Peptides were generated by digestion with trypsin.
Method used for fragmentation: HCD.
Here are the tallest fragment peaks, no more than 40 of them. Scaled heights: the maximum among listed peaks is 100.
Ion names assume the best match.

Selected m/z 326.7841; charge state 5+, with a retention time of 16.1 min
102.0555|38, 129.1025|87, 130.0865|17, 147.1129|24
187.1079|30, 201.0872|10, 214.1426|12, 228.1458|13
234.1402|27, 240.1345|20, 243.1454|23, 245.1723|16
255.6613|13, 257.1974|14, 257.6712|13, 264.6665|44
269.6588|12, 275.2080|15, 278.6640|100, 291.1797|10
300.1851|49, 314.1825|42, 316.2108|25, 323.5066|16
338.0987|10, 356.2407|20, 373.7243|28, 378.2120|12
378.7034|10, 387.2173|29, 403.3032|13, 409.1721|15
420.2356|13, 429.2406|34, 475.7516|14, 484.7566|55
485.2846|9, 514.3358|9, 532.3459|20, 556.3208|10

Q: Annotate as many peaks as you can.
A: 147.11 y1, 275.21 y2, 403.30 y3, 532.35 y4, 316.21 y5^2+, 373.72 y6^2+, 228.15 b2, 356.24 b3, 485.28 b4, 243.15 b4^2+, 556.32 b5, 278.66 b5^2+, 314.18 b6^2+, 378.70 b7^2+, 129.10 y1-18, 130.09 y1-17, 257.20 y2-18, 514.34 y4-18, 257.67 y4-18^2+, 429.24 y7-17^2+, 234.14 b4-18^2+, 269.66 b5-18^2+, 201.09 EA internal, 102.06 imm E

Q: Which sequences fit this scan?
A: RAKEAAEQDVEKKK, probability 0.99

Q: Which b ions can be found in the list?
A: b2, b3, b4, b5, b6 and b7.

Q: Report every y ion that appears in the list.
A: y1, y2, y3, y4, y5 and y6.

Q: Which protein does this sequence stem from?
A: Large ribosomal subunit protein eL13 (RPL13, P26373), residues 198 to 211.